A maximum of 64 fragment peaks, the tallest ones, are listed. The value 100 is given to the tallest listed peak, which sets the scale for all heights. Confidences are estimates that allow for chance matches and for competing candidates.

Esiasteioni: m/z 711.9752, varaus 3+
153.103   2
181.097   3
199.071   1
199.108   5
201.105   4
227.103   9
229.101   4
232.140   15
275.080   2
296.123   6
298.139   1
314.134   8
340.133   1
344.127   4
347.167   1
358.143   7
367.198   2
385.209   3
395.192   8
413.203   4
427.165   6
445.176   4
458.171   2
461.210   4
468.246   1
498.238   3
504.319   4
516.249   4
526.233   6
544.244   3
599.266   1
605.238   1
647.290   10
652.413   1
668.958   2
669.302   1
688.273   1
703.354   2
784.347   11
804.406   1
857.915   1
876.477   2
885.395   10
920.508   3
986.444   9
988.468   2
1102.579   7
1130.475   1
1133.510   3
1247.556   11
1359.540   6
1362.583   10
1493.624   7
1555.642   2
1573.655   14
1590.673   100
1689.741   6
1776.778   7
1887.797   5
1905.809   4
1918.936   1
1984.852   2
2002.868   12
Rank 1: MPESVPMDNFTTHWNDGR (confidence 0.99)
Modified residues: none | Elemental formula: C91H132N26O30S2 | Calculated monoisotopic mass: 2132.9044 Da | Source protein: Calponin-homology (CH) domain-containing protein (NEMVEDRAFT_v1g239614, A7RNL3) | Order taken from the database: G17-R18
Peak identities:
153.103   2 "unassigned"
181.097   3 "unassigned"
199.071   1 "unassigned"
199.108   5 "internal-PE-CO"
201.105   4 "a(2)"
227.103   9 "internal-PE"
229.101   4 "b(2)"
232.140   15 "y(2)"
275.080   2 "unassigned"
296.123   6 "internal-PES-H2O"
298.139   1 "unassigned"
314.134   8 "internal-PES"
340.133   1 "b(3)-H2O"
344.127   4 "internal-PMD"
347.167   1 "y(3)"
358.143   7 "b(3)"
367.198   2 "unassigned"
385.209   3 "unassigned"
395.192   8 "unassigned"
413.203   4 "internal-PESV"
427.165   6 "b(4)-H2O"
445.176   4 "b(4)"
458.171   2 "internal-PMDN"
461.210   4 "y(4)"
468.246   1 "unassigned"
498.238   3 "unassigned"
504.319   4 "unassigned"
516.249   4 "a(5)"
526.233   6 "b(5)-H2O"
544.244   3 "b(5)"
599.266   1 "unassigned"
605.238   1 "internal-PMDNF"
647.290   10 "y(5)"
652.413   1 "unassigned"
668.958   2 "unassigned"
669.302   1 "unassigned"
688.273   1 "unassigned"
703.354   2 "unassigned"
784.347   11 "y(6)"
804.406   1 "unassigned"
857.915   1 "unassigned"
876.477   2 "unassigned"
885.395   10 "y(7)"
920.508   3 "unassigned"
986.444   9 "y(8)"
988.468   2 "unassigned"
1102.579   7 "unassigned"
1130.475   1 "unassigned"
1133.510   3 "y(9)"
1247.556   11 "y(10)"
1359.540   6 "unassigned"
1362.583   10 "y(11)"
1493.624   7 "y(12)"
1555.642   2 "unassigned"
1573.655   14 "y(13)-NH3"
1590.673   100 "y(13)"
1689.741   6 "y(14)"
1776.778   7 "y(15)"
1887.797   5 "y(16)-H2O"
1905.809   4 "y(16)"
1918.936   1 "unassigned"
1984.852   2 "y(17)-H2O"
2002.868   12 "y(17)"

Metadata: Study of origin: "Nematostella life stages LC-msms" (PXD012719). The sample derives from Nematostella vectensis. Protease for the digest: trypsin. Note that the instrument was Q Exactive. The peak lists were processed by MaxQuant, which moves fragments of known charge to their 1+ m/z.